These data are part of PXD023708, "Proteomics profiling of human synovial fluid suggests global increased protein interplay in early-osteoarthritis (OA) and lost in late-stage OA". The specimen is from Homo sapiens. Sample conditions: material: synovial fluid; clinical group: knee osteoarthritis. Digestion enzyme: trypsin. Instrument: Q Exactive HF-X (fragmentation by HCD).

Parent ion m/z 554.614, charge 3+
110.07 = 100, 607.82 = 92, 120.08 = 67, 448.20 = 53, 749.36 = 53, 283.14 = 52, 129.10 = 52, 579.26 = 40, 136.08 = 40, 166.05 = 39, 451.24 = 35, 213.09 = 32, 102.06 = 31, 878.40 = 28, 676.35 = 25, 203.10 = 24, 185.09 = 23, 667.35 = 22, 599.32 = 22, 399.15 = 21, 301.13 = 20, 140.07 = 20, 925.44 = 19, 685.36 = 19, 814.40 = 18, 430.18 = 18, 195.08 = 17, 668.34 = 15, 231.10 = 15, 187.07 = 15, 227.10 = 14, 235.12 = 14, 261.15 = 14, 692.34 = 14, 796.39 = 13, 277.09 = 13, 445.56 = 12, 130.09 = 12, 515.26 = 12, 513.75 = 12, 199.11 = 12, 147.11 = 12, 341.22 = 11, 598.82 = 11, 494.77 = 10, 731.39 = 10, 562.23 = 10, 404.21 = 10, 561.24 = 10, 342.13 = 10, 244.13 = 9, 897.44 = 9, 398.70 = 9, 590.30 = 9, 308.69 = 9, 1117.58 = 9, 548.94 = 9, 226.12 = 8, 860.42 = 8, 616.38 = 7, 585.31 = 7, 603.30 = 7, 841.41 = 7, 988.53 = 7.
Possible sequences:
  FYHPEKEDGK[Carbamidomethyl]LNK: more likely than not, 70%
Neutral mass: 1660.820 Da
Peak labels: 110.07 [immonium H] | 607.82 [y10++] | 120.08 [immonium F] | 448.20 [b3] | 749.36 [b12-H2O++] | 283.14 [a2] | 129.10 [y1-H2O] | 136.08 [immonium Y] | 451.24 [y11+++] | 102.06 [immonium E] | 676.35 [y11++] | 667.35 [y11-H2O++] | 301.13 [int YH] | 430.18 [b3-H2O] | 227.10 [int PE] | 235.12 [int HP] | 261.15 [y2] | 692.34 [b11-H2O++] | 130.09 [y1-NH3] | 199.11 [int PE-CO] | 147.11 [y1] | 598.82 [y10-H2O++] | 494.77 [y8++] | 731.39 [y6] | 244.13 [y2-NH3] | 308.69 [y5++] | 1117.58 [y9] | 548.94 [parent-NH3+++] | 616.38 [y5] | 988.53 [y8]